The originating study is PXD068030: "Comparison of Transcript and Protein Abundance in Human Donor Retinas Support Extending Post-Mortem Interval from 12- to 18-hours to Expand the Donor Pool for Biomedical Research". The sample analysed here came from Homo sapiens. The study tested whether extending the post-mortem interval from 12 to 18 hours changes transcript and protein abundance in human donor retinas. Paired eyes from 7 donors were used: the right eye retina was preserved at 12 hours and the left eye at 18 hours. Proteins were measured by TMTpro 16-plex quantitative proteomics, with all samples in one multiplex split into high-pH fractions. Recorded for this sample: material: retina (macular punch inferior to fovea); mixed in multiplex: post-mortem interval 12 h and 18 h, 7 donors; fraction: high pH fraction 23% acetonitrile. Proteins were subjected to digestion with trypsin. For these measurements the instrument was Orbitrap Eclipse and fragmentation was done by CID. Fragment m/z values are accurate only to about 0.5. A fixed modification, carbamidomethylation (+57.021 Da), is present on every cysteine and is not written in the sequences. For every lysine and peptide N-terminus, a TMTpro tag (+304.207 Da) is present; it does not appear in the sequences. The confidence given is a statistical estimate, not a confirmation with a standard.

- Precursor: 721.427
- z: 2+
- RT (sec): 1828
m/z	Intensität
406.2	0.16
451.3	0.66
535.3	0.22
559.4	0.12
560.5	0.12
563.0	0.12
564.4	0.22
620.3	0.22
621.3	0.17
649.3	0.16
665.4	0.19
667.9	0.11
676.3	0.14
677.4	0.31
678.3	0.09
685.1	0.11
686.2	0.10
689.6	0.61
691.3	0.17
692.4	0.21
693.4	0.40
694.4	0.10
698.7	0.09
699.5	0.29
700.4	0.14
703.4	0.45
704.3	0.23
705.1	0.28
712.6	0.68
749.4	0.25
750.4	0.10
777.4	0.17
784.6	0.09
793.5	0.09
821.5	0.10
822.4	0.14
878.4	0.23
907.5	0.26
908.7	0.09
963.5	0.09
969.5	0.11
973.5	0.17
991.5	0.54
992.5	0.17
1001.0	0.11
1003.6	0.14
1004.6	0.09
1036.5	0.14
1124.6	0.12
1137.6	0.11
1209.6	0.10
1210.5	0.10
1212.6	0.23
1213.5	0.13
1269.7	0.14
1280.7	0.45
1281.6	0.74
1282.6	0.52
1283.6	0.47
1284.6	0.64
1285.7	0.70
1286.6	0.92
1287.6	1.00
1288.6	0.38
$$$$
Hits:
* TENQTIK	near certain
PTMs: only the fixed ones; Formula: C50[13C]14H110N12[15N]4O20; Calculated mass: 1440.8433 Da; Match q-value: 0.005; Source protein: Ankyrin-2 (ANK2, Q01484); Residues: 2045-2051; Precursor neutral mass: 1440.839 Da
Fragment assignments: 451.3 = y1, 564.4 = y2, 665.4 = y3, 793.5 = y4, 907.5 = y5, 1036.5 = y6, 406.2 = b1, 535.3 = b2, 649.3 = b3, 777.4 = b4, 878.4 = b5, 991.5 = b6, 973.5 = b6-H2O, 749.4 = a4, 963.5 = a6, 712.6 = prec-H2O++, 908.7 = y5 iso1, 992.5 = b6 iso1